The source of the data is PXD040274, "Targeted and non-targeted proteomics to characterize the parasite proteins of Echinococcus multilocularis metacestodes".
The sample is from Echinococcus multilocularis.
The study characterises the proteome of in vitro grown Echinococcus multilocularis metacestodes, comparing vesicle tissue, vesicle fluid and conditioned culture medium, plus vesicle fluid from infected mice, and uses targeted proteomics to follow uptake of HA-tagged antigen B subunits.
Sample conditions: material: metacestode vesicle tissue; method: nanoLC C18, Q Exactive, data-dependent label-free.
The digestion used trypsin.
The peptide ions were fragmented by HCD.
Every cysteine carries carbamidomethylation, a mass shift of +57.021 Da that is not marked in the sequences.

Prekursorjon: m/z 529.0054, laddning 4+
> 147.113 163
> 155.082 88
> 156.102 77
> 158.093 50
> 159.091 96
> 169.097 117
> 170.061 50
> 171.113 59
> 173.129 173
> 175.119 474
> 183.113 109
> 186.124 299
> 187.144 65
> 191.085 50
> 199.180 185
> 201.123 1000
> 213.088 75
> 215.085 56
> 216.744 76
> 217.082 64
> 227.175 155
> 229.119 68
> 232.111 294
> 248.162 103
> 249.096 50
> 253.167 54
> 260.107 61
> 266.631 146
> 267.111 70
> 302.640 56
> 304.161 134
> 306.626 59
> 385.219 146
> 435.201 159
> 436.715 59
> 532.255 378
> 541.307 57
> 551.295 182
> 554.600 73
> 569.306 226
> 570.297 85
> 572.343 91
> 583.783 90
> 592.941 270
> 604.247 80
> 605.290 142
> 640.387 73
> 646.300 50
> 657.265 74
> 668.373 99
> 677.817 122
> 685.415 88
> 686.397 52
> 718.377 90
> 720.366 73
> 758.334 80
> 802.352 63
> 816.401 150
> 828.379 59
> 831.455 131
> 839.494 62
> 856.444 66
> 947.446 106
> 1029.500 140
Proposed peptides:
- LRDPSVTMEHMGINPMER, confident
Modifications: none
Calculated mass: 2111.9915 Da
Precursor mass error: +0.5 ppm
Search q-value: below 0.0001
Species: Echinococcus multilocularis
Stretches of unproven order: L1-D3, P4-S5, T7-E9
Explained peaks: 158.093 y1-NH3, 175.119 y1, 253.167 b2-NH3, 266.631 y4^2+, 304.161 y2, 385.219 b3, 435.201 y3, 532.255 y4, 541.307 a5, 551.295 b5-H2O, 569.306 b5, 583.783 b10^2+, 646.300 y5, 668.373 b6, 677.817 b12^2+, 816.401 y7, 947.446 y8, 1029.500 b9